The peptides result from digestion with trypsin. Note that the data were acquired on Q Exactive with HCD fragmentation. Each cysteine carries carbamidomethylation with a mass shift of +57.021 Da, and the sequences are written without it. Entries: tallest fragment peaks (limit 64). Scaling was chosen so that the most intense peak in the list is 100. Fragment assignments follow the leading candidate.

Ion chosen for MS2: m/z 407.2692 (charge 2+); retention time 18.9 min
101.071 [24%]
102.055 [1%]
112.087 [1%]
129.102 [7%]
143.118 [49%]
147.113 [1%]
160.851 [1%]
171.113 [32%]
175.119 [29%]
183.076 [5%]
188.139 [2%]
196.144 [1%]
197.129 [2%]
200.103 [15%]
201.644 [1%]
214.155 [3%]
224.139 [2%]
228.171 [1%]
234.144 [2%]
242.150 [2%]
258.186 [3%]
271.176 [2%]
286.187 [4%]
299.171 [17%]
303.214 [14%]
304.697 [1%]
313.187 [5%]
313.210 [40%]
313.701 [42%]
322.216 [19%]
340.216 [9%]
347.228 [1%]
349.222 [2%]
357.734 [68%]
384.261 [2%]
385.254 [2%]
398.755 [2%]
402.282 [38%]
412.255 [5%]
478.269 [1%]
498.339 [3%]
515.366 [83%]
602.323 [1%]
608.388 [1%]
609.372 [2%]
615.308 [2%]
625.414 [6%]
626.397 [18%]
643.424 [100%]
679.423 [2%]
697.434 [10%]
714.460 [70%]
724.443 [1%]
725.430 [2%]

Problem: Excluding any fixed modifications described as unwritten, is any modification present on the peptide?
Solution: The answer is no.

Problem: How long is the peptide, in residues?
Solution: A total of 7 residues.

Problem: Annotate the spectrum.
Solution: 175.12: y1 | 303.21: y2 | 402.28: y3 | 515.37: y4 | 258.19: y4++ | 643.42: y5 | 322.22: y5++ | 714.46: y6 | 357.73: y6++ | 171.11: b2 | 299.17: b3 | 412.26: b4 | 286.19: y2-NH3 | 385.25: y3-NH3 | 498.34: y4-NH3 | 626.40: y5-NH3 | 313.70: y5-NH3++ | 697.43: y6-NH3 | 349.22: y6-NH3++ | 143.12: a2 | 271.18: a3 | 384.26: a4 | 398.76: precursor-NH3++ | 200.10: internal AQ | 214.16: internal QL-CO | 228.17: internal VK | 242.15: internal QL | 313.19: internal AQL | 101.07: Imm-Q | 112.09: Imm-R-NH3

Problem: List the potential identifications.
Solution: VAQLVKR, 99%